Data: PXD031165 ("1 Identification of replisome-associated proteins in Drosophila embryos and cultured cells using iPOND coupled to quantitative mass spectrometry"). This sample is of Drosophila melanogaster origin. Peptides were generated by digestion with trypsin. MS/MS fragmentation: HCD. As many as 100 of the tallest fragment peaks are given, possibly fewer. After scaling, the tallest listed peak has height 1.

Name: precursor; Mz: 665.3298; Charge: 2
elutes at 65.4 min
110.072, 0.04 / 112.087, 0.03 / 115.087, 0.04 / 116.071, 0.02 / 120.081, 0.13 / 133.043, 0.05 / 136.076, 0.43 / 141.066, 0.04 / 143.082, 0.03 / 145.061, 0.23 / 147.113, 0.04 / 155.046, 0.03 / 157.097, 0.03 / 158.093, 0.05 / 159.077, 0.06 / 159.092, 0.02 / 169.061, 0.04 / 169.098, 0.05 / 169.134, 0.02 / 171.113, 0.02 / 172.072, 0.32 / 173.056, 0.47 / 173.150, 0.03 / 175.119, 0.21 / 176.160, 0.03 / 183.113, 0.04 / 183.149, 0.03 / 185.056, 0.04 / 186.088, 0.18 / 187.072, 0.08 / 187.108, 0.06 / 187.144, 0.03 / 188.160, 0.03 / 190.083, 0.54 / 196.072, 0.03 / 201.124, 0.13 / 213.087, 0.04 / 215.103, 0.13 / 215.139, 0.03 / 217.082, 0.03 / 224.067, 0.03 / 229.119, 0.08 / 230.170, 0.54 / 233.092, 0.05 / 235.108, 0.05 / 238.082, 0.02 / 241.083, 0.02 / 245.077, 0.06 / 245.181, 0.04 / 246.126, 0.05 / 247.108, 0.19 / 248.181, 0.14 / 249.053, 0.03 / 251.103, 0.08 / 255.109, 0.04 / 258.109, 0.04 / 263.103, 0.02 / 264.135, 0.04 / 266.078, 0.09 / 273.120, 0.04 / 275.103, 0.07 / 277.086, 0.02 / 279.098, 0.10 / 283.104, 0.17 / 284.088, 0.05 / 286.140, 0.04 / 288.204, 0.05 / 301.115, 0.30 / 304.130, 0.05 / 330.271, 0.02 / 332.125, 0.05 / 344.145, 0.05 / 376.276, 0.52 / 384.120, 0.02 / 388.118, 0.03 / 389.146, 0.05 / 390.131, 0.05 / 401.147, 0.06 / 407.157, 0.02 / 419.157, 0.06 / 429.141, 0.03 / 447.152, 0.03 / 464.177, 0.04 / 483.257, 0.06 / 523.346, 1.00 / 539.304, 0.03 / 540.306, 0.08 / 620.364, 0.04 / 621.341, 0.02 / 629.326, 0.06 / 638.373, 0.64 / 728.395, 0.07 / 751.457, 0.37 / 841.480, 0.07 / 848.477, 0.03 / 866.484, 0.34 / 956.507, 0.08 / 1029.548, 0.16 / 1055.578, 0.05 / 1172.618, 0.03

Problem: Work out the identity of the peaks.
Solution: [(376.28, "y1"), (523.35, "y2"), (638.37, "y3"), (751.46, "y4"), (866.48, "y5"), (1029.55, "y6"), (173.06, "b2"), (301.12, "b3"), (464.18, "b4"), (620.36, "y3-H2O"), (621.34, "y3-NH3"), (848.48, "y5-H2O"), (155.05, "b2-H2O"), (283.10, "b3-H2O"), (284.09, "b3-NH3"), (447.15, "b4-NH3"), (145.06, "a2"), (273.12, "a3"), (158.09, "GQ-CO internal"), (186.09, "GQ internal"), (201.12, "DL-CO internal"), (229.12, "DL internal"), (235.11, "DF-CO internal"), (251.10, "YD-CO internal"), (263.10, "DF internal"), (279.10, "YD internal"), (344.15, "DLD internal"), (407.16, "QYD internal"), (120.08, "immonium F"), (136.08, "immonium Y"), (230.17, "cleaved tag")]

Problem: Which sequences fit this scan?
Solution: DGQYDLDFK(tmt)
Conf.: almost certain, 99%